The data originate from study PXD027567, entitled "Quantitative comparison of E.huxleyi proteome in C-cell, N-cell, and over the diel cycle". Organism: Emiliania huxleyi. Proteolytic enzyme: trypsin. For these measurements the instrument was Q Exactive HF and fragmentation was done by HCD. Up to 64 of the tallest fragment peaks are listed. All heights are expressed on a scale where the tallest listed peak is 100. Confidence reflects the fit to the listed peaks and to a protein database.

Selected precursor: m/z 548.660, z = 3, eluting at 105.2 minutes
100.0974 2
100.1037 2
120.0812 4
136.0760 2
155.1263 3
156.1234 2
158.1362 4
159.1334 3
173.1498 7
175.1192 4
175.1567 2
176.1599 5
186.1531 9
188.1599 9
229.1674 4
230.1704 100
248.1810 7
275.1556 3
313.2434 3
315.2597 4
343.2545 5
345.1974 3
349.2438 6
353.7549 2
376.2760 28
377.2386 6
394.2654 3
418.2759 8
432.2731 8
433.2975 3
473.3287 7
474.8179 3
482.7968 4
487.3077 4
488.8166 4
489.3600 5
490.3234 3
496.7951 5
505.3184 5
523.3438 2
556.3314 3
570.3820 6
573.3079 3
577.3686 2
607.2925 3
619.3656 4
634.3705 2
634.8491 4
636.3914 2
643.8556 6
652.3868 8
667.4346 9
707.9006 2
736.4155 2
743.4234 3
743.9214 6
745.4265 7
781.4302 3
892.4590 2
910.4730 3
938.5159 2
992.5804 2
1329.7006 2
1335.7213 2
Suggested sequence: (tmt)-FK(tmt)EEFEK(tmt)
ID confidence: 99%
Could also be: none close
Mods: a TMT 6/10/11-plex tag on the N-terminus, a TMT 6/10/11-plex tag on K2 and a TMT 6/10/11-plex tag on K7 | Calculated monoisotopic mass: 1642.9539 Da | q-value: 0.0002 | Measured neutral mass: 1642.958 Da
Fragment matches: y1 at 376.28, y2 at 505.32, y3 at 652.39, y4 at 781.43, y5 at 910.47, y6^2 at 634.37, b1 at 377.24, b3^2 at 432.27, b4 at 992.58, b4^2 at 496.80, b6^2 at 634.85, y2-H2O at 487.31, y5-H2O at 892.46, a1 at 349.24, imm F at 120.08, tag ion at 230.17